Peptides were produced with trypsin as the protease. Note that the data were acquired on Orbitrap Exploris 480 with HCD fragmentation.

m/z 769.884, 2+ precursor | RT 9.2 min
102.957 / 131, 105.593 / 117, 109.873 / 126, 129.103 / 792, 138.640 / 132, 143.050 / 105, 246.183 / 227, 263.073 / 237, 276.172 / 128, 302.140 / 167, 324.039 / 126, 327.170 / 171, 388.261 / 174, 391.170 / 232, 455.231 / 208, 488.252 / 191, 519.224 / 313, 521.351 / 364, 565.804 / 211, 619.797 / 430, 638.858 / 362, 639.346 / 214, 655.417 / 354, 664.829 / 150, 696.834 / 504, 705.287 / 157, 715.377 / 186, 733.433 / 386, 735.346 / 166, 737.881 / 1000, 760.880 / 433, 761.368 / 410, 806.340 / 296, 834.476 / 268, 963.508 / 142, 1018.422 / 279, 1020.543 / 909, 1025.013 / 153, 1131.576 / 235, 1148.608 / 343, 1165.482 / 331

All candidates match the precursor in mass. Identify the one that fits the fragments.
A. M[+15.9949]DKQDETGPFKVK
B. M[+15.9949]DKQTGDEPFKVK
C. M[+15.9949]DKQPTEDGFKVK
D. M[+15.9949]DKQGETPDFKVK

Option: D; peptide: M[+15.9949]DKQGETPDFKVK. Matched b and y ions stand at 11 for A, 11 for B, 11 for C and 16 for D.

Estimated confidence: secure
Labelled peaks:
129.10 y1-H2O
246.18 y2
263.07 b2
276.17 FK internal
327.17 b3-CH4SO
391.17 b3
455.23 b4-CH4SO
488.25 PDFK internal
519.22 b4
521.35 y4
565.80 y10-H2O^2
638.86 y11^2
696.83 b12^2
705.29 b6
733.43 y6
737.88 prec-CH4SO^2
760.88 prec-H2O^2
761.37 prec-NH3^2
806.34 b7
834.48 y7
963.51 y8
1018.42 b9
1020.54 y9
1131.58 y10-NH3
1148.61 y10
1165.48 b10